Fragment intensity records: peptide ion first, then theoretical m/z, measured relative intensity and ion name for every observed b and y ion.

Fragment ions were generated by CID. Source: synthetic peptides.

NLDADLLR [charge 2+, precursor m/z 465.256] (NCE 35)
BEGIN PEAKS
175.119:20 y1
228.134:300 b2
288.203:40 y2
343.161:50 b3
401.287:30 y3
408.235:70 y7 2+
414.198:40 b4
516.314:80 y4
529.225:10 b5
587.351:170 y5
642.309:10 b6
702.378:999 y6
755.393:20 b7
END PEAKS

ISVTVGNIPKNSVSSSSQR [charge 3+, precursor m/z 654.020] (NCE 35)
BEGIN PEAKS
201.123:40 b2
282.640:90 y5 2+
300.192:20 b3
303.178:30 y2
326.156:20 y6 2+
375.691:10 y7 2+
390.210:80 y3
401.239:40 b4
476.228:30 y9 2+
477.242:150 y4
500.308:120 b5
505.306:20 b10 2+
540.276:110 y10 2+
557.329:20 b6
562.327:70 b11 2+
564.274:270 y5
588.802:490 y11 2+
605.843:130 b12 2+
645.344:350 y12 2+
651.306:40 y6
671.372:30 b7
698.893:70 b14 2+
702.365:130 y13 2+
730.876:999 y14 2+
742.409:40 b15 2+
750.374:100 y7
780.410:300 y15 2+
784.456:90 b8
785.925:60 b16 2+
829.441:20 b17 2+
830.934:599 y16 2+
837.406:40 y8
880.469:450 y17 2+
881.509:190 b9
893.471:20 b18 2+
923.984:150 y18 2+
951.449:30 y9
1009.604:10 b10
1210.679:10 b12
1309.747:10 b13
END PEAKS

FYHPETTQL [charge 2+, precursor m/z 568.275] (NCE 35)
BEGIN PEAKS
260.160:50 y2
361.208:30 y3
438.698:50 b7 2+
448.198:140 b3
462.256:20 y4
494.740:150 y8 2+
502.727:999 b8 2+
545.251:40 b4
674.293:50 b5
688.351:90 y6
775.341:110 b6
825.410:20 y7
876.389:180 b7
1004.447:280 b8
END PEAKS